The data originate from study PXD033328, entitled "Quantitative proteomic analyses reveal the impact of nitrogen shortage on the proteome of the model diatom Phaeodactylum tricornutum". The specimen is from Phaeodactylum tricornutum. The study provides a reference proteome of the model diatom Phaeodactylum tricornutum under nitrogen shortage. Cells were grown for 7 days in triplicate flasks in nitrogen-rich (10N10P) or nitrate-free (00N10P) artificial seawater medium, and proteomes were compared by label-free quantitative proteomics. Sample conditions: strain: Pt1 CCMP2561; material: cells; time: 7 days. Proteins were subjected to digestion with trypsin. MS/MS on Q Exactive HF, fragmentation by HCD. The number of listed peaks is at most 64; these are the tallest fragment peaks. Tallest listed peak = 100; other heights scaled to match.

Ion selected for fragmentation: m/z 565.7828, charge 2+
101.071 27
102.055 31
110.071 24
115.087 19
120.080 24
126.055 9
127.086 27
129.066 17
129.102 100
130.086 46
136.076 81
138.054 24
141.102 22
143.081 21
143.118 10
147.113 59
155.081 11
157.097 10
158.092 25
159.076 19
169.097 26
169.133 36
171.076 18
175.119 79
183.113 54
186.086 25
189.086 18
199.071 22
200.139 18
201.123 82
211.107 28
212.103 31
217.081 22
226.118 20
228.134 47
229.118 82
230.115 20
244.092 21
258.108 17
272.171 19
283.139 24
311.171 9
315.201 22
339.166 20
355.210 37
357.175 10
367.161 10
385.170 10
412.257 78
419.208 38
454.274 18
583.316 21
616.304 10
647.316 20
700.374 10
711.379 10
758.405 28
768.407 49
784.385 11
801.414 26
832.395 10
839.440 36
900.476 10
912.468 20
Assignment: LNAGQEVPM[+15.9949]R 99%
Precursor mass error: -3.5 ppm; Share of listed intensity explained: 25%; Species: Phaeodactylum tricornutum; Precursor neutral mass: 1129.551 Da; Order not fixed by the main ion series: L1-N2, G4-Q5, E6-V7, P8-M9
Peaks accounted for: 101.071: immonium Q, 102.055: immonium E, 158.092: y1-NH3, 175.119: y1, 200.139: a2, 211.107: b2-NH3, 228.134: b2, 339.166: b4-NH3, 355.210: y3-CH4SO, 419.208: y3, 454.274: y4-CH4SO, 583.316: y5-CH4SO, 647.316: y5, 711.379: y6-CH4SO, 832.395: y7, 839.440: y8-CH4SO